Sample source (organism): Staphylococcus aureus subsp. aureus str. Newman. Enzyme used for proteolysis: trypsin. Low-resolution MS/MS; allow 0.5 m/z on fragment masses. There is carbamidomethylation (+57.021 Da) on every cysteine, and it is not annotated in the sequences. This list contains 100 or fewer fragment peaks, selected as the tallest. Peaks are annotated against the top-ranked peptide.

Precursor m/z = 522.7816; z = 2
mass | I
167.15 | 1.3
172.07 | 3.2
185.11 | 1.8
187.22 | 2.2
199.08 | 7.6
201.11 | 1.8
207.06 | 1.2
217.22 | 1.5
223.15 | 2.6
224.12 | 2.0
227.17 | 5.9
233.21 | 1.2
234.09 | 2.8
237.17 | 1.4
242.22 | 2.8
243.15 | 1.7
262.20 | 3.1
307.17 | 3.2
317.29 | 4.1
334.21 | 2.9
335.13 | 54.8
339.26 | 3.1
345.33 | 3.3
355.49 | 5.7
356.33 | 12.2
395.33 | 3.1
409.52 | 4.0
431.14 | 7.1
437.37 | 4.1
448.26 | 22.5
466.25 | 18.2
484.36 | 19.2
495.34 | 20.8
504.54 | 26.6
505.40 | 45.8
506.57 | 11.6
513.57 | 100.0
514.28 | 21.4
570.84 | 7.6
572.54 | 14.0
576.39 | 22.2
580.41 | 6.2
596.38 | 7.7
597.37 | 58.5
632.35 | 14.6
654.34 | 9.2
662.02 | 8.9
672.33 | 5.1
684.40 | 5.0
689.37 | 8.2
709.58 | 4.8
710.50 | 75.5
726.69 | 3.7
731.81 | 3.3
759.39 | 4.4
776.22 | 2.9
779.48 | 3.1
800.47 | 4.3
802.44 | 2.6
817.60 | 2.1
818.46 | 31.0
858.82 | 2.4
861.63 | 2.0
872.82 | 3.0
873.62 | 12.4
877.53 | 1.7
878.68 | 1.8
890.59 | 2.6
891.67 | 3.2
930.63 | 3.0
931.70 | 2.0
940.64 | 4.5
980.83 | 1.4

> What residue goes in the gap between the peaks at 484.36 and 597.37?
Gap 113.01: leucine or isoleucine (L/I), residue mass 113.08.

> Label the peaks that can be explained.
y3 +SNK(+8.01) 356.33
y4 +Q 484.36
y5 +L 597.37
y6 +I 710.50
y7 +Y 873.62
y7++ 437.37
y8 +G 930.63
b2 +NG 172.07
b3 +Y 335.13
b4 +I 448.26
b6 +LQ 689.37
b8 +SN 890.59
y3-NH3 339.26
y5-NH3 580.41
b3-H2O 317.29
b6-NH3 672.33
b7-NH3 759.39
a3 307.17
y4-H2O or y8++ 466.25
p-H2O++ 513.57
y8 iso1 931.70

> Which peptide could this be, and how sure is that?
NGYILQSNK(+8.01) - 0.99